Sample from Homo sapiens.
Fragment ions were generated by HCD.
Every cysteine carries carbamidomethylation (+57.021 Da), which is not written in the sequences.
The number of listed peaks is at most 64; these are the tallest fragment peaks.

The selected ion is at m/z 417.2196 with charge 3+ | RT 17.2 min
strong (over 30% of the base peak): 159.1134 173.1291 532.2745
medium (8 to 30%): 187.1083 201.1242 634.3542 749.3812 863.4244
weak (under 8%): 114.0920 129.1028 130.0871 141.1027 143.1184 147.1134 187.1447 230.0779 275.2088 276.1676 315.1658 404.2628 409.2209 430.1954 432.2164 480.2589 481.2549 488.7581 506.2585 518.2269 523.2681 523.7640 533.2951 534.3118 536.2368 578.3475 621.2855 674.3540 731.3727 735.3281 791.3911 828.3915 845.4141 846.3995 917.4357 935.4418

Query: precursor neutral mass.
Neutral mass: 1248.637 Da; formula: (m/z − 1.00728) × 3.

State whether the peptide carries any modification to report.
No, none.

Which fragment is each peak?
y1 +K = 147.11; y3 +TR = 404.26; y5 +TE = 634.35; y6 +D = 749.38; y7 +N = 863.42; y7++ = 432.22; y8++ +L = 488.76; y9++ +S = 532.27; b2 +SV = 187.11; y1-H2O = 129.10; y1-NH3 = 130.09; y6-H2O = 731.37; y7-H2O = 845.41; y9-H2O++ = 523.27; y9-NH3++ = 523.76; a2 = 159.11; internal SL-CO = 173.13; internal SL = 201.12; internal ND = 230.08; internal SLN = 315.17; internal SLND = 430.20

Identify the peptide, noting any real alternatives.
SVSLNDTETRK [confident, 99%]

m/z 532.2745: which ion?
m/z 532.2745 = y9++; the last 9 residues (SLNDTETRK), charge 2+.